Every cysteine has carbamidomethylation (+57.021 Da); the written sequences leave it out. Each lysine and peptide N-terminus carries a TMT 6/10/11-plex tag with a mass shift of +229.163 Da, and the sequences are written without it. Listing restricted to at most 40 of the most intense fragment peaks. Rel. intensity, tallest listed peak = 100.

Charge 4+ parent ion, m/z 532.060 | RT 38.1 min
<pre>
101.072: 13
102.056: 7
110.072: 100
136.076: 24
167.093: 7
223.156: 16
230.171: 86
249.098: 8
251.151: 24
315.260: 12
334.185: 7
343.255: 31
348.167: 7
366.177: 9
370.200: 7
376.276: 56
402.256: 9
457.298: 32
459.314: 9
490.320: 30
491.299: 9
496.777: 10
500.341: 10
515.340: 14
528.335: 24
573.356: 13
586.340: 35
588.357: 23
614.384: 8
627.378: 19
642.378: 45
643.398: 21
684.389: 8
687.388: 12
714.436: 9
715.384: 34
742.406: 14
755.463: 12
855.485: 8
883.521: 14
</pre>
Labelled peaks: 101.072 (immonium Q) | 110.072 (immonium H) | 223.156 (internal HL-CO) | 230.171 (intact tag) | 251.151 (internal HL) | 315.260 (a1) | 343.255 (b1) | 366.177 (internal HLD) | 376.276 (y1) | 457.298 (b2) | 490.320 (y2) | 496.777 (y6++) | 500.341 (a3) | 528.335 (b3) | 614.384 (a4) | 627.378 (y3) | 642.378 (b4) | 742.406 (y4) | 755.463 (b5) | 855.485 (y5) | 883.521 (b6)
Putative peptide: INANLQHLHLDHNK (confidence 99%)
PTMs: only the fixed ones; Molecular formula: C88[13C]8H155N27[15N]2O25; Calculated monoisotopic mass: 2124.1958 Da; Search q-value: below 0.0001; From protein: Keratocan (Kera, O35367); Location: 281-294

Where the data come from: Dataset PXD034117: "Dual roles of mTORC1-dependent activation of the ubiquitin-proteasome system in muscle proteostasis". Origin (species): Mus musculus. Conditions of this sample: material: skeletal muscle. Enzymatic digestion was performed using trypsin. MS/MS acquired on Q Exactive HF.